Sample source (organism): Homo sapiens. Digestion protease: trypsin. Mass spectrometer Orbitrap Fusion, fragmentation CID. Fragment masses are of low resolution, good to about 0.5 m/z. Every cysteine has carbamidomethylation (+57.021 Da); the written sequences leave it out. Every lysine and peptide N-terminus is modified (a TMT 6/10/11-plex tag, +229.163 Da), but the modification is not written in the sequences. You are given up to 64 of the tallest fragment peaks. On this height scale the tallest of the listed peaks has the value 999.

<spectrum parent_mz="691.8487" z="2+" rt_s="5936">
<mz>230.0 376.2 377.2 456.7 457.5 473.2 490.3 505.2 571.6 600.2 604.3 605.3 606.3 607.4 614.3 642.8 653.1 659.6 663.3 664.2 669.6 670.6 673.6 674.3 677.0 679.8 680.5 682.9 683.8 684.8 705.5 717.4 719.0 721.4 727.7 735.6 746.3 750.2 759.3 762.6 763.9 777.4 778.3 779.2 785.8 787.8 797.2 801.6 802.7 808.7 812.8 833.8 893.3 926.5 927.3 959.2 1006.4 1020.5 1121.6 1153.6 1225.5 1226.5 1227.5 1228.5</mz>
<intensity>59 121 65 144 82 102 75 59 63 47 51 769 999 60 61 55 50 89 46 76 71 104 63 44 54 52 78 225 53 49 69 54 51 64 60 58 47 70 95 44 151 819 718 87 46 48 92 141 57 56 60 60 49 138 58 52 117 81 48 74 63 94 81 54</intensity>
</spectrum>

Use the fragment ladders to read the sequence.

The 2+ precursor ion, m/z 691.8487, has neutral mass 1381.683 Da.

Starting from water plus a proton (19.018), the y series reads from the C-terminus:
y 606.3: +587.3 = unidentified residues
y 721.4: +115.1 = D
y 778.3: +56.9 = G
y 893.3: +115.0 = D
y 1006.4: +113.1 = L/I
The last y ion falls 376.3 short of MH+, which corresponds to F with the terminal +229.16

b series, read from the N-terminus, beginning at a proton (1.007):
b1 377.2: +376.2 = F with the terminal +229.16
b2 490.3: +113.1 = L/I
b3 605.3: +115.0 = D
b5 777.4: +172.1 = tentatively A + T, or D + G, order unknown
b7 1020.5: +243.1 = tentatively D + Q, or E + N, or G + W, or R + S, order unknown
b8 1121.6: +101.1 = T
Step from the last b ion to MH+ less water: 243.1 = tentatively D + Q, or E + N, or G + W, or R + S, order unknown

That gives FLDGD(243.1 Da)T(243.1 Da); these steps do not settle the rest. I and L are not distinguished.

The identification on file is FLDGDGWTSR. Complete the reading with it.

243.1 Da is GW, whose residues add up to 243.101.
243.1 Da is SR, whose residues add up to 243.133.
Its calculated mass is 1381.683 Da, and the precursor gives 1381.683.

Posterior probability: 99%
Peaks accounted for: 606.3: y(5) | 777.4: b(5) | 605.3: b(3) | 778.3: y(7) | 682.9: precursor-18^2 | 1006.4: y(9) | 473.2: b(2)-17 | 759.3: b(5)-18 | 779.2: y(7)+i | 1020.5: b(7) | 490.3: b(2) | 377.2: b(1) | 721.4: y(6) | 607.4: y(5)+i | 893.3: y(8) | 1121.6: b(8)